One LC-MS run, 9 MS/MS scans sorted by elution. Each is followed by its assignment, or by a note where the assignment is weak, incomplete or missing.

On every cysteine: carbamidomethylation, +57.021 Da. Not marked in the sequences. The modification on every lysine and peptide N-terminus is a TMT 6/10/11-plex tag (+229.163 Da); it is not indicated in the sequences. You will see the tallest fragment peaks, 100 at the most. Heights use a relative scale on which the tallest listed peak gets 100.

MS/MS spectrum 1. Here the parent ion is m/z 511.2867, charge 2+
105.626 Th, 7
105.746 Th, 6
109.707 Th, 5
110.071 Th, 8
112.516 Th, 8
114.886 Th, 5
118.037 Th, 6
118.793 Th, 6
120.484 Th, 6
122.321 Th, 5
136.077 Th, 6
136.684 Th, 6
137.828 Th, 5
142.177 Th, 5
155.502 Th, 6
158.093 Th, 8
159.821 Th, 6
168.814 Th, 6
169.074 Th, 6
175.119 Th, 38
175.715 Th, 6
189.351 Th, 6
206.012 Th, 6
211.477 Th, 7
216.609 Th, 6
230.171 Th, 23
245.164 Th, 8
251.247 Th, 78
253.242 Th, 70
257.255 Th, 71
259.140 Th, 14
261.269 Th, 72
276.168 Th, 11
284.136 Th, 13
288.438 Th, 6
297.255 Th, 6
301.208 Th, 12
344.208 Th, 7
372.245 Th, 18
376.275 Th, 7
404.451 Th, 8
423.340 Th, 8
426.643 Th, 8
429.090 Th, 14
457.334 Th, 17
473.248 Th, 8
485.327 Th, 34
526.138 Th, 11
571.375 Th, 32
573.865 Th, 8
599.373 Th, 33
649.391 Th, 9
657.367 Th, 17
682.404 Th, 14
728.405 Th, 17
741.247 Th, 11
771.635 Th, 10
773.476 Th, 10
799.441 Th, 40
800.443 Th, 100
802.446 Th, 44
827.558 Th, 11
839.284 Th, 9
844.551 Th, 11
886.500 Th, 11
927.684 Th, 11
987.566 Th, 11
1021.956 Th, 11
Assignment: AAINM[Oxidation]TR (secure, 98%)
Precursor mass error: -0.1 ppm
Assignments: y1-NH3 158.093, y1 175.119, tag ion 230.171, y2-NH3 259.140, y2 276.168, b1 301.208, b2 372.245, a3 457.334, y4-CH4SO 473.248, b3 485.327, a4 571.375, b4 599.373, y6-CH4SO 657.367

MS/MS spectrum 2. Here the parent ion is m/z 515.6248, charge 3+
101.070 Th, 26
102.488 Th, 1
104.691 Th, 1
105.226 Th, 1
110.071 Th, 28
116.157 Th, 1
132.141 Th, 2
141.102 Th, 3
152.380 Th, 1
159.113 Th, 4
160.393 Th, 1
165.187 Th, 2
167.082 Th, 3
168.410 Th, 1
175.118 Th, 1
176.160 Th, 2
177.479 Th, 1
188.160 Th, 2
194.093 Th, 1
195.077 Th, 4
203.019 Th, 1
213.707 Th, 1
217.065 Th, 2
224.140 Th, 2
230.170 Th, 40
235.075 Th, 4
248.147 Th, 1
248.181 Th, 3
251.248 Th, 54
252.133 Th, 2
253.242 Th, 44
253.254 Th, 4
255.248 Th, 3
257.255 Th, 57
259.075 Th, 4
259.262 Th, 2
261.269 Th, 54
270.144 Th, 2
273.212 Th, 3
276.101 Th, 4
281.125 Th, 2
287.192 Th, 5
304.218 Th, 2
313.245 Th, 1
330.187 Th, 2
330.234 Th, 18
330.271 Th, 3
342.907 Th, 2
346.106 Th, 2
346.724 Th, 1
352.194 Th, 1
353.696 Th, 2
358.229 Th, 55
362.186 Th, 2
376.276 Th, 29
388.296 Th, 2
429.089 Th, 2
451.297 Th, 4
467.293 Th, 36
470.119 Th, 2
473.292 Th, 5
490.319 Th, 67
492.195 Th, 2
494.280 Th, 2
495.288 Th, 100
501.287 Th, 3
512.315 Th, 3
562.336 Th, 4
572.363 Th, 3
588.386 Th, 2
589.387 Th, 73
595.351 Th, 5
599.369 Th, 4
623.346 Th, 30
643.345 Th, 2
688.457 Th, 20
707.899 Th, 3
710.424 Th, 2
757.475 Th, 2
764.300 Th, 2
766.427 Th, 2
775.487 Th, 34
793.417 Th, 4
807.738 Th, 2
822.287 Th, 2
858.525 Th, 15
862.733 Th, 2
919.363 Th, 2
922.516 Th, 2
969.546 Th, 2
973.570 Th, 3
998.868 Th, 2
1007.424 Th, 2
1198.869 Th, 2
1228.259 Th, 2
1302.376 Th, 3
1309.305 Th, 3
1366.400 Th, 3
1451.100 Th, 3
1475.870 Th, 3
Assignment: GAHQM[Oxidation]SVVNK (secure, 99%)
Precursor mass error: -1.3 ppm
Assignments: Q immonium 101.070, H immonium 110.071, int. M[Oxidation]S-H2O 217.065, tag ion 230.170, int. M[Oxidation]S 235.075, b3(2+) 248.147, int. QM[Oxidation] 276.101, b1 287.192, a2 330.234, b2 358.229, y1 376.276, a3 467.293, y2-NH3 473.292, y2 490.319, b3 495.288, y3-NH3 572.363, y3 589.387, a4 595.351, b4 623.346, y4 688.457, y5-H2O 757.475, y5 775.487, b6-CH4SO 793.417, y6-CH4SO 858.525, y6 922.516

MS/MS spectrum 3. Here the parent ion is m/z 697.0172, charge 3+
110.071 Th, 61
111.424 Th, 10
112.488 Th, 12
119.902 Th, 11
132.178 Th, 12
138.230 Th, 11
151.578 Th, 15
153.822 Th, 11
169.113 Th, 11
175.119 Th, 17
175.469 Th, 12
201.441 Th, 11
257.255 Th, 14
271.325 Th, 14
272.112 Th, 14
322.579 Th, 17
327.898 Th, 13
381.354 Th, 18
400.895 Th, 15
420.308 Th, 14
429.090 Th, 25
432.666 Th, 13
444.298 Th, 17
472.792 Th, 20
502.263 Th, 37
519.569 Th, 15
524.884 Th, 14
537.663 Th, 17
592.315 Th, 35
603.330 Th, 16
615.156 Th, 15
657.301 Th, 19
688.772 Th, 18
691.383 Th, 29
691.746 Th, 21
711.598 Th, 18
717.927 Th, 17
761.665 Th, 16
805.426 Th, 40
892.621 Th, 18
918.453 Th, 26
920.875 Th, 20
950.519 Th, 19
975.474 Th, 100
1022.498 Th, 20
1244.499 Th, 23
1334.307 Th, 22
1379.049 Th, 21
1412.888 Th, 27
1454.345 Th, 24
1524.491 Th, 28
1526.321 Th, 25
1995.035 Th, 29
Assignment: SSTSVNATHGSVTEPTER (probable, 90%)
Precursor mass error: +0.5 ppm
Assignments: H immonium 110.071, y1 175.119, y4 502.263, b4 592.315, b5 691.383, b6 805.426, y8 918.453, y9 975.474

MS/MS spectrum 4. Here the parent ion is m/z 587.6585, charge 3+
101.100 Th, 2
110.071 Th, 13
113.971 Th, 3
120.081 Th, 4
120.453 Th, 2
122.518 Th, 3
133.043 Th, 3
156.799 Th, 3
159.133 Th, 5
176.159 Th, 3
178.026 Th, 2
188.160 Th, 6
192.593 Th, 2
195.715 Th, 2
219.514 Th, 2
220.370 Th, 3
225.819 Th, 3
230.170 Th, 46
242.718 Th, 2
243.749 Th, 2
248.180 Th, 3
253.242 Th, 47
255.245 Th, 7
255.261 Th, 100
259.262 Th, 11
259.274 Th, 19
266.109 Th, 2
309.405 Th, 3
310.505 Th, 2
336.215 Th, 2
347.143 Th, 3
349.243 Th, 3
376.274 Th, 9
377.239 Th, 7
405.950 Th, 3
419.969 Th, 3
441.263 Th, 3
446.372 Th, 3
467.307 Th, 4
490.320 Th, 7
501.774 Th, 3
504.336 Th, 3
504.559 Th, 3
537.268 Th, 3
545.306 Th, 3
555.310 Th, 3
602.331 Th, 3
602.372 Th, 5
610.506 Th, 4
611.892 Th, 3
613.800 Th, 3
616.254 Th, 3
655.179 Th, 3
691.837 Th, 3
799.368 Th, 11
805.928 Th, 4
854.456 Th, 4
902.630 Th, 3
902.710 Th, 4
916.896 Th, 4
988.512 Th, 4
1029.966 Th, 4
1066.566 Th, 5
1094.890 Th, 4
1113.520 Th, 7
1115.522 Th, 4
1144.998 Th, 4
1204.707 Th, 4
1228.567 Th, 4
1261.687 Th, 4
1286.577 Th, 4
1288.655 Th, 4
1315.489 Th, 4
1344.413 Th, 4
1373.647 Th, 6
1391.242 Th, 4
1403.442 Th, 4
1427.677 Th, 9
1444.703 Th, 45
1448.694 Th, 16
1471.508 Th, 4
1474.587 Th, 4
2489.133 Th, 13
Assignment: FCFDKDNK (probable, 90%)
Precursor mass error: +0.1 ppm
Assignments: F immonium 120.081, C(cam) immonium 133.043, tag ion 230.170, a1 349.243, y1 376.274, b1 377.239, y2 490.320, b2 537.268, b4 799.368

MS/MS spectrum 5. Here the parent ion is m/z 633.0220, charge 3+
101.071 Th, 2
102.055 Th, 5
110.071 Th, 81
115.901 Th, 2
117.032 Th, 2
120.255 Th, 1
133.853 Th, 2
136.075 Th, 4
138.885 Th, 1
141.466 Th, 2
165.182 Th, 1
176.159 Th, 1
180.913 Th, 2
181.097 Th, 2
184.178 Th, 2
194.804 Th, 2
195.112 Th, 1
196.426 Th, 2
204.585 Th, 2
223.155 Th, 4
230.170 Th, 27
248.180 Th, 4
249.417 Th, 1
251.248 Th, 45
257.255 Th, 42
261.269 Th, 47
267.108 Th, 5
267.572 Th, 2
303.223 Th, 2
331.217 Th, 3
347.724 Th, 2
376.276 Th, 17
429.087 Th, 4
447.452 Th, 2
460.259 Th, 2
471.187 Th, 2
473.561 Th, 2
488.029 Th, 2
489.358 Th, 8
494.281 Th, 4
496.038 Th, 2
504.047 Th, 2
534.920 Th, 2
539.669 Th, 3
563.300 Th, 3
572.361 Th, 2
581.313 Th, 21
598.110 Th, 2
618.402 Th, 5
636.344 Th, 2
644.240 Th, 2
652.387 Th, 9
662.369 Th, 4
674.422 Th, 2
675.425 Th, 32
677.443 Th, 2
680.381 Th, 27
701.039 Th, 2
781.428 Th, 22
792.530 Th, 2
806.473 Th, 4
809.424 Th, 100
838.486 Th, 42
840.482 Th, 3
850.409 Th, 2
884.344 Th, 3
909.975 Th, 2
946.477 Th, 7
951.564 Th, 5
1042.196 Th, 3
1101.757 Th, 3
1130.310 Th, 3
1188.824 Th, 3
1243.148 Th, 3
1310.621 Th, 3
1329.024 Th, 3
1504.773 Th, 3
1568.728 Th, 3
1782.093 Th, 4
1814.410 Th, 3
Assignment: TYSVEHIYGELK (secure, 99%)
Precursor mass error: +2.3 ppm
Assignments: E immonium 102.055, H immonium 110.071, Y immonium 136.075, tag ion 230.170, int. EH 267.108, a1 303.223, b1 331.217, y1 376.276, y2 489.358, b2 494.281, b3-H2O 563.300, b3 581.313, y3 618.402, a4 652.387, b4-H2O 662.369, y4 675.425, b4 680.381, a5 781.428, b5 809.424, y5 838.486, b6 946.477, y6 951.564

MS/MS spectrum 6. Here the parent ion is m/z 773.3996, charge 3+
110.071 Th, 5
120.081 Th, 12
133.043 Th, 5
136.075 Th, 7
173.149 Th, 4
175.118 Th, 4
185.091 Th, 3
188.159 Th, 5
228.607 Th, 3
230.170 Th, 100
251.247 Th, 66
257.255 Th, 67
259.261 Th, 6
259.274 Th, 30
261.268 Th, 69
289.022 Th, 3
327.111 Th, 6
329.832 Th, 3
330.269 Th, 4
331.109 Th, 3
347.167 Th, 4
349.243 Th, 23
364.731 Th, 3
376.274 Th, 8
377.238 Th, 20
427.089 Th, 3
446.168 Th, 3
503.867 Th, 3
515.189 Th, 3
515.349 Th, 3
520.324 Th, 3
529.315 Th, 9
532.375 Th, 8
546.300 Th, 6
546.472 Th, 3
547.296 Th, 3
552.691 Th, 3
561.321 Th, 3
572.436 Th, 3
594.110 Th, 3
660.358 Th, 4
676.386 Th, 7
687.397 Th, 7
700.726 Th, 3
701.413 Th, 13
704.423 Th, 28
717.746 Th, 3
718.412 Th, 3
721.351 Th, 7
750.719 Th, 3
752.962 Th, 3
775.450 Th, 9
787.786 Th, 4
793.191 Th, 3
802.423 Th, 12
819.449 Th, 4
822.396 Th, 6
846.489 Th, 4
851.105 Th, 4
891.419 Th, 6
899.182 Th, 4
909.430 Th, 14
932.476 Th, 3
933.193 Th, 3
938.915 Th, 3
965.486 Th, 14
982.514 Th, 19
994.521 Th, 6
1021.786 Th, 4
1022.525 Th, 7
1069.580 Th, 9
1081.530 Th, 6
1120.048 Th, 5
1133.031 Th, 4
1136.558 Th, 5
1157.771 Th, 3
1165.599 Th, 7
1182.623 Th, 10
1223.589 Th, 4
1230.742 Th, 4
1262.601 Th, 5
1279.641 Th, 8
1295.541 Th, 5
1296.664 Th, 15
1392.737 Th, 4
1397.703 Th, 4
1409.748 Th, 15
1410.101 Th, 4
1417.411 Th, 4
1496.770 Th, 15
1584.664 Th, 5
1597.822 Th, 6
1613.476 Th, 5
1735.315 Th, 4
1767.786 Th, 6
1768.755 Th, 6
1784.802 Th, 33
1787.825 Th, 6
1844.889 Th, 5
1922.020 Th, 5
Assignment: FPSCTSLNSIYDGDRK (secure, 99%)
Precursor mass error: -0.4 ppm
Assignments: F immonium 120.081, C(cam) immonium 133.043, Y immonium 136.075, tag ion 230.170, a1 349.243, y1 376.274, b1 377.238, int. PSCT 446.168, y2-NH3 515.349, y2 532.375, b3 561.321, y4-NH3 687.397, y4 704.423, b4 721.351, y5-NH3 802.423, y5 819.449, b5 822.396, b6-H2O 891.419, b6 909.430, y6-NH3 965.486, y6 982.514, a7 994.521, b7 1022.525, b8 1136.558, y8-NH3 1165.599, y8 1182.623, b9 1223.589, y9-NH3 1279.641, y9 1296.664, y10-NH3 1392.737, y10 1409.748, y11 1496.770, y12 1597.822, y14 1844.889
Probable second peptide in the scan: ALDFVAPGNGK, charge 2, m/z 773.95; its peaks: b3 529.315, b4 676.386, y5 701.413, b5 775.450, b6 846.489

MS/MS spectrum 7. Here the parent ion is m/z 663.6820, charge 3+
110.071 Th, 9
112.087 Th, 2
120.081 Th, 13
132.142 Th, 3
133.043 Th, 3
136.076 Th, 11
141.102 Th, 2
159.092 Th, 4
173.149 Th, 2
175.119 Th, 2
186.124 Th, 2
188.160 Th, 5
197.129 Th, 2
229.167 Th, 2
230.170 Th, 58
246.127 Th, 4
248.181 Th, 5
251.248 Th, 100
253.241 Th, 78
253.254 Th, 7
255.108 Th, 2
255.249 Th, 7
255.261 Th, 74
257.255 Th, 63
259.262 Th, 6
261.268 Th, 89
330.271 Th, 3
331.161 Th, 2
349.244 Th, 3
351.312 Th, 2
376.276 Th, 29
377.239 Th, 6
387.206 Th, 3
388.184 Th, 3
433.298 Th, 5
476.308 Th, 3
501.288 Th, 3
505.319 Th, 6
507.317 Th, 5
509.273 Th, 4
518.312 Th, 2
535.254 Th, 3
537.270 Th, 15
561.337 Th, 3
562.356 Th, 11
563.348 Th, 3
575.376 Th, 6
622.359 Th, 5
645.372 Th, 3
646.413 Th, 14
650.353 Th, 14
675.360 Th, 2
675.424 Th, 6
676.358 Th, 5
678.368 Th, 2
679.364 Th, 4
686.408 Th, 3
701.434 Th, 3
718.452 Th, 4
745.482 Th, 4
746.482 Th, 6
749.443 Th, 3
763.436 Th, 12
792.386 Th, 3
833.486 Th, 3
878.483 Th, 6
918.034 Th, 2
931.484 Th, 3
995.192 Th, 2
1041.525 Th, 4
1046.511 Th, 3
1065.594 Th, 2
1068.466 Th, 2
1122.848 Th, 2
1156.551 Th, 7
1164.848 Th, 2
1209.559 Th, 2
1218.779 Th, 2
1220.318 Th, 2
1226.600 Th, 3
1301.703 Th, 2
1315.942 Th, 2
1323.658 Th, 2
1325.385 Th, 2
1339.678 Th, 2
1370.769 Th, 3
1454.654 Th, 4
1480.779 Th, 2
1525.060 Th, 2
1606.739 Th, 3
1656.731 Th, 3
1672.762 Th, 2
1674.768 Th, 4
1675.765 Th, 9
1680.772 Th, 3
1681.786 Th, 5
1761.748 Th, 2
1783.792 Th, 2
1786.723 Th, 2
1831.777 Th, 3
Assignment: FCLLYDDDRWK (secure, 99%)
Precursor mass error: +0.5 ppm
Assignments: R-NH3 immonium 112.087, F immonium 120.081, C(cam) immonium 133.043, Y immonium 136.076, W immonium 159.092, tag ion 230.170, a1 349.244, y1 376.276, b1 377.239, a2 509.273, b2 537.270, y2 562.356, a3 622.359, b3 650.353, y3-NH3 701.434, y3 718.452, b4 763.436, y4 833.486, y5-NH3 931.484, b6 1041.525, y6-NH3 1046.511, b7 1156.551, y7-NH3 1209.559, y7 1226.600, y8 1339.678

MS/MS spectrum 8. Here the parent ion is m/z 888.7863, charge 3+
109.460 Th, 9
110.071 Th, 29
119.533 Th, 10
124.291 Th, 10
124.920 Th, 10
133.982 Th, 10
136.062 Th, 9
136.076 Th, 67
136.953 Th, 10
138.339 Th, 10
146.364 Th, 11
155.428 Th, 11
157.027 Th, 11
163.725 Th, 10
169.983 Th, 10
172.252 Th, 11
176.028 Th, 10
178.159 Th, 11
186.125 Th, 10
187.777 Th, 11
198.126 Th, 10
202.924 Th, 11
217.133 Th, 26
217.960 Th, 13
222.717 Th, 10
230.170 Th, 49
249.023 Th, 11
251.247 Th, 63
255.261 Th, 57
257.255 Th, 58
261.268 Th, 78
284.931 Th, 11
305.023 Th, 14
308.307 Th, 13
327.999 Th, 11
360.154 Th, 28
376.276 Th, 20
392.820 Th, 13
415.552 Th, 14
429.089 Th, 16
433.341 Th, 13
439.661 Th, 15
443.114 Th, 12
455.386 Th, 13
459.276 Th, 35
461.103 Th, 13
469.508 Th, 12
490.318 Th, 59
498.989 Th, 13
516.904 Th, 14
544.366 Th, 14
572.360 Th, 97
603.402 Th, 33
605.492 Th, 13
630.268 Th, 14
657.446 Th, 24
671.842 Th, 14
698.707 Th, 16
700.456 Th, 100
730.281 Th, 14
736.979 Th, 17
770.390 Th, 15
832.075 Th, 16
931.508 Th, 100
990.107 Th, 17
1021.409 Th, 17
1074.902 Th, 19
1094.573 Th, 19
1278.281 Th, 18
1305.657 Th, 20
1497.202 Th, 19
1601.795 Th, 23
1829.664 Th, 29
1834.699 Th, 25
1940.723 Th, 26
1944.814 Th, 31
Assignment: TQLPFDYYSSPFCEPIGGK (probable, 90%)
Precursor mass error: +0.9 ppm
Assignments: Y immonium 136.076, tag ion 230.170, int. PFD 360.154, y1 376.276, b2 459.276, y3 490.318, a3 544.366, b3 572.360, y4 603.402, y5 700.456, b6 931.508, b7 1094.573

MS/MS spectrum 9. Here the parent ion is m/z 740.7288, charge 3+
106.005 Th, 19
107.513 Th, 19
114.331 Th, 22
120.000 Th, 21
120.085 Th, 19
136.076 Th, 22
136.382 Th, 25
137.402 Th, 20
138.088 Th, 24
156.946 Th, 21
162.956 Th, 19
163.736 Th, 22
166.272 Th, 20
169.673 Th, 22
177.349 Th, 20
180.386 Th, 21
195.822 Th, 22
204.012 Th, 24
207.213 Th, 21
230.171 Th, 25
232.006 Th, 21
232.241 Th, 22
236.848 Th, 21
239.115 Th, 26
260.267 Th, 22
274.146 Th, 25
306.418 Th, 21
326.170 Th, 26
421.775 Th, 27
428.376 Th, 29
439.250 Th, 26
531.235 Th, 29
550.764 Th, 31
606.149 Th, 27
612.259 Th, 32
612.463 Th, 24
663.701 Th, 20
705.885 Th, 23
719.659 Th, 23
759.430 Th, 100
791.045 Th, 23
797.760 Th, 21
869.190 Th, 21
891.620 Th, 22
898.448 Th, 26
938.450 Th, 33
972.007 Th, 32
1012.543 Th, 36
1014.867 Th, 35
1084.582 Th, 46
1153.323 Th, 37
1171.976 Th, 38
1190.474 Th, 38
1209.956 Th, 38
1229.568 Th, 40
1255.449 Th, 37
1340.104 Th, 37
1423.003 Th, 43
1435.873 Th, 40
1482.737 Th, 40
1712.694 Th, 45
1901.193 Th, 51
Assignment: VIMGEPVEVVNVLYGCGR (uncertain, 60%)
Assignments: Y immonium 136.076, tag ion 230.171, y5 612.259, b5 759.430, y8 938.450, b8 1084.582

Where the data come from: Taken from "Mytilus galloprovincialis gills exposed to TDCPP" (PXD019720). Sample organism: Mytilus galloprovincialis. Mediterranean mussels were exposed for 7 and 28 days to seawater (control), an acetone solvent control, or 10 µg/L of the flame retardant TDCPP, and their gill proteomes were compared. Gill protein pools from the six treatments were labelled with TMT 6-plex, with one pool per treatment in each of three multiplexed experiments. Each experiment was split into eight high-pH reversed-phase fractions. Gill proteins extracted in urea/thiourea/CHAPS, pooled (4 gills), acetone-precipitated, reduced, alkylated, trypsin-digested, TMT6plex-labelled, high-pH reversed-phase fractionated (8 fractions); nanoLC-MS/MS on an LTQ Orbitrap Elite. Sample details: run type: fraction series; material: gills; mixed conditions: control, solvent control (acetone) and TDCPP 10 µg/L at 7 and 28 days; extract: high pH reversed-phase peptide fraction; fraction: fraction 6. For digestion, trypsin was used. The experiment used LTQ Orbitrap Elite as its mass spectrometer.